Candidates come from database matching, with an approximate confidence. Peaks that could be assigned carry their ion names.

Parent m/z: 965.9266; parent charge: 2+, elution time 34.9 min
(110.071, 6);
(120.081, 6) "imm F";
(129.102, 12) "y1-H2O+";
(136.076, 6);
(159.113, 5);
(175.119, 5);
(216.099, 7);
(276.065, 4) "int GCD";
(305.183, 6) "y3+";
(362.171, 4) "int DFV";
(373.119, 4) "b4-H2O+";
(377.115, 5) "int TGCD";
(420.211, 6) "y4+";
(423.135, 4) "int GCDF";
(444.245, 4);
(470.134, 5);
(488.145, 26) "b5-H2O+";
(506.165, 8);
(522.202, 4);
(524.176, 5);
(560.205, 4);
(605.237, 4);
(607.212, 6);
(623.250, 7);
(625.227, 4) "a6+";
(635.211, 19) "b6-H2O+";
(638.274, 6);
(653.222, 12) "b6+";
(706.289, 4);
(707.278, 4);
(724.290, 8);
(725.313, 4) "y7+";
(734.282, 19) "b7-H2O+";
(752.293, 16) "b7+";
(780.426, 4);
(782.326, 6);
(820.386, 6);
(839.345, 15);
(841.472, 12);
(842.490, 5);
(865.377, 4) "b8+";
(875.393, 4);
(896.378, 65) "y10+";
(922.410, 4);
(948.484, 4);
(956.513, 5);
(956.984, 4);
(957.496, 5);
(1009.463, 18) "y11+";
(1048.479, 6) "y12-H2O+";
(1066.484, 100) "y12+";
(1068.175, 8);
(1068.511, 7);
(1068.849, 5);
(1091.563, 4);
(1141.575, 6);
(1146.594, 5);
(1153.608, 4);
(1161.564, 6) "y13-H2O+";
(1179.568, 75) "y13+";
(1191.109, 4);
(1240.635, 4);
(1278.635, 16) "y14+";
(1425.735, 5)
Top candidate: ETGCDFVIGLGGGSSMDSAK
Probability correct: 99%
PTMs: none
Bonds covered: 8 of 19
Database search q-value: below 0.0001
Neutral mass: 1929.839 Da
Order not shown by the fragments: E1-F6, S14-M16, S18-K20

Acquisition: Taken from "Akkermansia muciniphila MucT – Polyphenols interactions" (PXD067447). Sampled organism(s): Akkermansia muciniphila ATCC BAA-835. The sample: strain: MucT (ATCC BAA-835); material: cells; medium: basal medium; treatment: vehicle control; time: 12 h. Digest: trypsin. The mass spectrometer used was Orbitrap Exploris 480, with HCD as the fragmentation method.